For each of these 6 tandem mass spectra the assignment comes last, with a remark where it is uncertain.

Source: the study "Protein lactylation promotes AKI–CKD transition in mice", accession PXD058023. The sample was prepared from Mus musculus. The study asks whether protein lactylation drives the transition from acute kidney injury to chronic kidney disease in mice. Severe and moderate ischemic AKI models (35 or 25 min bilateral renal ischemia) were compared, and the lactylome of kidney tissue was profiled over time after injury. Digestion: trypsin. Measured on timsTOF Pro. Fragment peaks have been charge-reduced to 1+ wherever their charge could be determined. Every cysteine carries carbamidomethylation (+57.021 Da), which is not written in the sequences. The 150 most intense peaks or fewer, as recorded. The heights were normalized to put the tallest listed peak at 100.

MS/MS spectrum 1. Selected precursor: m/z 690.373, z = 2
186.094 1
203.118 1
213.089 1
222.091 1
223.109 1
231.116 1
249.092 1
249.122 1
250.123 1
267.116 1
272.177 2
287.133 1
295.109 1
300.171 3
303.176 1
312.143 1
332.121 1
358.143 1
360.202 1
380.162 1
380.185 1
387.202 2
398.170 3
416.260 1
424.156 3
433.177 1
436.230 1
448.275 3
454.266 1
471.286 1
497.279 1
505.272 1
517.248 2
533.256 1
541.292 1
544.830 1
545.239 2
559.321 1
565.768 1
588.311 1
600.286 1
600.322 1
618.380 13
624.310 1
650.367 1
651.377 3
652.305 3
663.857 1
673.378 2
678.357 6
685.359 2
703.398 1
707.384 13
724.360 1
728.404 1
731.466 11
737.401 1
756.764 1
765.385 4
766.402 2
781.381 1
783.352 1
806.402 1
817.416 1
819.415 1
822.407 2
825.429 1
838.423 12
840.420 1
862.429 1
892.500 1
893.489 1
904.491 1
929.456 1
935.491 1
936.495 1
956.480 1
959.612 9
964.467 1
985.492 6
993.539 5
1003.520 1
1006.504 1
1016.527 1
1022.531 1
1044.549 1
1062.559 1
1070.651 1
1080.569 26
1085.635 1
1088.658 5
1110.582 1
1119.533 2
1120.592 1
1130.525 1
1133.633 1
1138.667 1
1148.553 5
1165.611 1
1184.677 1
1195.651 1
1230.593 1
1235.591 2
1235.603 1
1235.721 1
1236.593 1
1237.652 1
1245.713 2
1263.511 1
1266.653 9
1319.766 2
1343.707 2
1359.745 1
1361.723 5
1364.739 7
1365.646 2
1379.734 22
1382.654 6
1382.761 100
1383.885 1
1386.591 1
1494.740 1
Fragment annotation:
* 303.176 = y2
* 416.260 = y3
* 678.357 = y5
* 892.500 = y6
* 993.539 = y7
* 497.279 = y7^2
* 1080.569 = y8
* 1266.653 = y9
* 300.171 = b2
* 387.202 = b3
* 817.416 = b6
* 964.467 = b7
* 1062.559 = y8-H2O
* 685.359 = b5-NH3
* 272.177 = a2
* 1379.734 = precursor
Interpretation: IWSTK(+86.04)DFLQR
Estimated confidence: probable, 90%
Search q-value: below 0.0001

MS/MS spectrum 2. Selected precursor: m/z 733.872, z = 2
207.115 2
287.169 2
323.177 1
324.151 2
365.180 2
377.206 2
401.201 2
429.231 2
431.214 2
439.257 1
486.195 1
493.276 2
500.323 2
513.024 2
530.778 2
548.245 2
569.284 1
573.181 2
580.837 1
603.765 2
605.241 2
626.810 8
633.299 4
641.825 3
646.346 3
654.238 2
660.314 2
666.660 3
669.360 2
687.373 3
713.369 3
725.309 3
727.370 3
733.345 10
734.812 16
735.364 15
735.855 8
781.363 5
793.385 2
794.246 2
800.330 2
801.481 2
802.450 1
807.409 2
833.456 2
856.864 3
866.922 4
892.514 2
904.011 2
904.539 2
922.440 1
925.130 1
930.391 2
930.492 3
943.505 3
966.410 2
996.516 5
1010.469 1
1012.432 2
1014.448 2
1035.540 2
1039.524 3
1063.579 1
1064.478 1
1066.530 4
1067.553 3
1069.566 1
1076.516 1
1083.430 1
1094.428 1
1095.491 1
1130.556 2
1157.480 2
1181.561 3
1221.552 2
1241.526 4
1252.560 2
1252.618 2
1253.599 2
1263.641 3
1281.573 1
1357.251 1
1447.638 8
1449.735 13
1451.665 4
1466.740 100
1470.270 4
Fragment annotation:
* 781.363 = y7
* 1066.530 = y9
* 1181.561 = y10
* 1252.618 = y11
* 626.810 = y11^2
* 401.201 = b4
* 833.456 = b7
* 1221.552 = b11
Interpretation: LTADAK(+86.04)FESGDVK
Estimated confidence: unlikely, 25%
Runners-up: LTADAKFESGDVK(+86.04) (unlikely, 15%)

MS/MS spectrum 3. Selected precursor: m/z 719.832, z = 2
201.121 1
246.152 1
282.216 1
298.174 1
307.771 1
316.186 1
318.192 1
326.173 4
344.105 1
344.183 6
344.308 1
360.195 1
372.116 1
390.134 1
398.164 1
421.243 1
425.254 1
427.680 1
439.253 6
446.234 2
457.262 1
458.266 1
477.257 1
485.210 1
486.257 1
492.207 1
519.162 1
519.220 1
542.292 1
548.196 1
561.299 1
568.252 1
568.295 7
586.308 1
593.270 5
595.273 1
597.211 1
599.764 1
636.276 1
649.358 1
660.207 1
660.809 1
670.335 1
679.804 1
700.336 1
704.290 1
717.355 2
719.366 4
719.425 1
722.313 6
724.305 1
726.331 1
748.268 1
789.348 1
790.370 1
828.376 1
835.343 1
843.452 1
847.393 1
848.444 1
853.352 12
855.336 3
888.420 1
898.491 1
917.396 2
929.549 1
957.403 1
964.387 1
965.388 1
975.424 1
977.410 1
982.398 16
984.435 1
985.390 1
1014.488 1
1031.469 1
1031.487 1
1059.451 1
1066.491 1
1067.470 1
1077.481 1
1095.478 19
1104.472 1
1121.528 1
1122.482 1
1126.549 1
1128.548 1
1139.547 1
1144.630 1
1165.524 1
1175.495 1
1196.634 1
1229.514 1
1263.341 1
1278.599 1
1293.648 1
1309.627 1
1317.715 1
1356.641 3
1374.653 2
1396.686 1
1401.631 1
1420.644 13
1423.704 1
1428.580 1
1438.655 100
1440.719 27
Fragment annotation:
* 246.152 = y2
* 446.234 = y4
* 593.270 = y5
* 722.313 = y6
* 853.352 = y7
* 982.398 = y8
* 1095.478 = y9
* 1309.627 = y10
* 344.183 = b2
* 457.262 = b3
* 586.308 = b4
* 717.355 = b5
* 1122.482 = b8
* 835.343 = y7-H2O
* 964.387 = y8-H2O
* 1031.487 = y9-CH4SO
* 1077.481 = y9-H2O
* 326.173 = b2-H2O
* 439.253 = b3-H2O
* 568.295 = b4-H2O
* 828.376 = b6-H2O
* 975.424 = b7-H2O
* 1104.472 = b8-H2O
* 1175.495 = b9-H2O
* 316.186 = a2
* 1438.655 = precursor
* 390.134 = internal EME
Interpretation: EK(+86.04)LEMEM(+15.99)EAAR
Estimated confidence: probable, 90%
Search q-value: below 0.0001

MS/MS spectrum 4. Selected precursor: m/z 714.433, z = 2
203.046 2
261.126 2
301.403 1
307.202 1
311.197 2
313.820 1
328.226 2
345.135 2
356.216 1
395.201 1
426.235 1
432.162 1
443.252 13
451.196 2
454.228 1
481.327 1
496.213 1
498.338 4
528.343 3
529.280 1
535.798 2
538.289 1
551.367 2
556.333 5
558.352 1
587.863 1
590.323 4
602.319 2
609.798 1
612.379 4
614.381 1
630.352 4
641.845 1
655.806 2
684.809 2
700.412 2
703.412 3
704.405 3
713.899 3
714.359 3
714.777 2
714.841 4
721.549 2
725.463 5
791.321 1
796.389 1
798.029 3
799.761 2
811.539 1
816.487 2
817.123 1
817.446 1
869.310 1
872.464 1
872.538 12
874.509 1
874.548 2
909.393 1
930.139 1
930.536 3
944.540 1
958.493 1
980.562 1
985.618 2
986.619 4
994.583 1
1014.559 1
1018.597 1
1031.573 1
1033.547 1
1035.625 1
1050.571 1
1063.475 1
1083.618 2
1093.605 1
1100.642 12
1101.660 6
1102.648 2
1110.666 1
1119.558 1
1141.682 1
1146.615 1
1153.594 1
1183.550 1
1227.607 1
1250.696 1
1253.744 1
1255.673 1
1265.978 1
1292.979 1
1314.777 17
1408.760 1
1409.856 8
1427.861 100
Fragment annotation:
* 498.338 = y4
* 612.379 = y5
* 725.463 = y6
* 872.538 = y7
* 985.618 = y8
* 1100.642 = y9
* 1314.777 = y10
* 328.226 = b2
* 443.252 = b3
* 556.333 = b4
* 703.412 = b5
* 816.487 = b6
* 930.536 = b7
* 1253.744 = b10
* 1083.618 = y9-NH3
* 311.197 = b2-NH3
* 528.343 = a4
* 1427.861 = precursor
Interpretation: IK(+86.04)DIFINPLIR
Estimated confidence: probable, 90%
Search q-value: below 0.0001

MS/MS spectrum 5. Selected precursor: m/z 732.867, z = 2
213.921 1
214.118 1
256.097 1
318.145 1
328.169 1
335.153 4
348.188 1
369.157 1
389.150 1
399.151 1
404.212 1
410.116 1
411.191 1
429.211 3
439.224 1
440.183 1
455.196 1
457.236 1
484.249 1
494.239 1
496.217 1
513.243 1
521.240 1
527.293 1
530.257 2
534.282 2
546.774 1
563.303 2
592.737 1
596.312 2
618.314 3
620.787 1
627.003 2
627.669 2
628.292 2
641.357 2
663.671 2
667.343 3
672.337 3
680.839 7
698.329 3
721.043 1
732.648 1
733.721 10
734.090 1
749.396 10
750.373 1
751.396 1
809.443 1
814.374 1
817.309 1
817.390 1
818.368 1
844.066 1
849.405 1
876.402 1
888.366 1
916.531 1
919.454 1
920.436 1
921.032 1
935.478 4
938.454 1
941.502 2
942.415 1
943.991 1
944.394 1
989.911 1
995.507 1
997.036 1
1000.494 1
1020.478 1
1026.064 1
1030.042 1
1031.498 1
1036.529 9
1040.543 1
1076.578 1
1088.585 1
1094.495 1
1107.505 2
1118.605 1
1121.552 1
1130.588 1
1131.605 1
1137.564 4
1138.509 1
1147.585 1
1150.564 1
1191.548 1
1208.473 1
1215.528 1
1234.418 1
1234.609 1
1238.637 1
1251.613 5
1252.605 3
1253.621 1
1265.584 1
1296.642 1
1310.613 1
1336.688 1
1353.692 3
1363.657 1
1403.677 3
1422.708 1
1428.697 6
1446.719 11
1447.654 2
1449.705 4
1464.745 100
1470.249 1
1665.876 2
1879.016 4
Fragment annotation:
* 335.153 = y2
* 749.396 = y5
* 935.478 = y6
* 1036.529 = y7
* 1137.564 = y8
* 1251.613 = y9
* 214.118 = b2
* 429.211 = b4
* 530.257 = b5
* 817.390 = b7
* 1130.588 = b9
* 1234.609 = y9-NH3
* 667.343 = y10-NH3^2
* 698.329 = b6-H2O
Interpretation: NVNTTWTK(+86.04)VCR
Estimated confidence: probable, 90%
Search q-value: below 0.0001

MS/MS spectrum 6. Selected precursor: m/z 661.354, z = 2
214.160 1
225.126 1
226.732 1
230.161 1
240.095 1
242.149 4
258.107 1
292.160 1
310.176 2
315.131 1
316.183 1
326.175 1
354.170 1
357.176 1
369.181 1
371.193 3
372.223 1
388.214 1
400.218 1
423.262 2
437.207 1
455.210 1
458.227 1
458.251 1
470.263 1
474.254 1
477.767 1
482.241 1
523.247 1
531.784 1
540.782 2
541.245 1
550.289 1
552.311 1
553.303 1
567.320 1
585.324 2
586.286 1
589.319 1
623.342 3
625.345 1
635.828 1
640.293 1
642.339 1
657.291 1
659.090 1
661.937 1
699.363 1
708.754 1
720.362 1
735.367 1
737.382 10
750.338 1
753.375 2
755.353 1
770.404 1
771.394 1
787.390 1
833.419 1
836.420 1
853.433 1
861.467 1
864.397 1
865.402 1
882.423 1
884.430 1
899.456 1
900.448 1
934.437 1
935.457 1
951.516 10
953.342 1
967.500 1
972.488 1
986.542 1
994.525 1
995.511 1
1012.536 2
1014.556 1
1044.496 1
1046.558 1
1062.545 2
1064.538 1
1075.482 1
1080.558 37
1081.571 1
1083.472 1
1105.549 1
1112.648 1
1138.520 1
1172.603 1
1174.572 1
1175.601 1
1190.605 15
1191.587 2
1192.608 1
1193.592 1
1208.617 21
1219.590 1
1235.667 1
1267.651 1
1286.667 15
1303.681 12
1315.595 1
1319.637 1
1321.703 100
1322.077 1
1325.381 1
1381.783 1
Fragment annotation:
* 310.176 = y2
* 423.262 = y3
* 552.311 = y4
* 623.342 = y5
* 737.382 = y6
* 951.516 = y7
* 1080.558 = y8
* 540.782 = y8^2
* 1208.617 = y9
* 242.149 = b2
* 371.193 = b3
* 585.324 = b4
* 699.363 = b5
* 770.404 = b6
* 899.456 = b7
* 1012.536 = b8
* 1175.601 = b9
* 720.362 = y6-NH3
* 1062.545 = y8-H2O
* 531.784 = y8-H2O^2
* 1190.605 = y9-H2O
* 1191.587 = y9-NH3
* 225.126 = b2-NH3
* 354.170 = b3-NH3
* 567.320 = b4-H2O
* 753.375 = b6-NH3
* 882.423 = b7-NH3
* 994.525 = b8-H2O
* 995.511 = b8-NH3
* 1321.703 = precursor
* 258.107 = internal QE
* 315.131 = internal NAE
* 400.218 = internal K(+86.04)NA
* 458.227 = internal EK(+86.04)N
* 586.286 = internal QEK(+86.04)N
Interpretation: IQEK(+86.04)NAELYK
Estimated confidence: probable, 90%
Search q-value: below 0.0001